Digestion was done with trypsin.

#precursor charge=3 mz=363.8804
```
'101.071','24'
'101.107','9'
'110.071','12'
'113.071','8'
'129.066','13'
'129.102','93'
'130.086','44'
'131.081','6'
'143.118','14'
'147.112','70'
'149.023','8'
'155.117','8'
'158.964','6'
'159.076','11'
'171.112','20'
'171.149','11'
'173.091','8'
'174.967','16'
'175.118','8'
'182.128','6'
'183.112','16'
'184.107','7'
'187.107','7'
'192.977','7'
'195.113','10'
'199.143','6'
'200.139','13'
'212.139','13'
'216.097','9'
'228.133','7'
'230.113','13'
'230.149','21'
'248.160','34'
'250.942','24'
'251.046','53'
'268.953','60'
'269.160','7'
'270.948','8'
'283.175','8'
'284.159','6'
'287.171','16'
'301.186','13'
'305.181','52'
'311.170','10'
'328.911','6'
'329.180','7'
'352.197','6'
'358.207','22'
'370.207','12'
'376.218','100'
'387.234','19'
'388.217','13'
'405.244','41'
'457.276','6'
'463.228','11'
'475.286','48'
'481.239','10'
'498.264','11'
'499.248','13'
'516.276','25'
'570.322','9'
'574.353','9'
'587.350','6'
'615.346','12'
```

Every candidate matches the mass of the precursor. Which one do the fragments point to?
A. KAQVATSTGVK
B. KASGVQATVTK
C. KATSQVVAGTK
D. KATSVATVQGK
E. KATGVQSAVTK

C: KATSQVVAGTK.

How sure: 99%
Peak annotations: 376.218 [y4], 129.102 [y1-18], 147.112 [y1], 305.181 [y3], 475.286 [y5], 130.086 [y1-17], 248.160 [y2], 516.276 [b5], 101.071 [immonium Q], 358.207 [precursor-17^3], 230.149 [y2-18], 171.112 [internal VA], 183.112 [b2-17], 287.171 [y3-18], 143.118 [internal VA-28], 230.113 [internal AGT], 301.186 [b3], 129.066 [internal AG], 200.139 [b2], 499.248 [b5-17], 388.217 [b4], 370.207 [b4-18], 615.346 [b6], 159.076 [internal GT], 171.149 [internal VV-28], 498.264 [b5-18], 574.353 [y6], 216.097 [internal SQ], 101.107 [a1], 283.175 [b3-18], 173.091 [internal AT], 228.133 [internal QV], 329.180 [internal VAGT], 284.159 [b3-17], 131.081 [internal GT-28], 587.350 [a6], 199.143 [internal VV], 457.276 [y5-18], 182.128 [b2-18]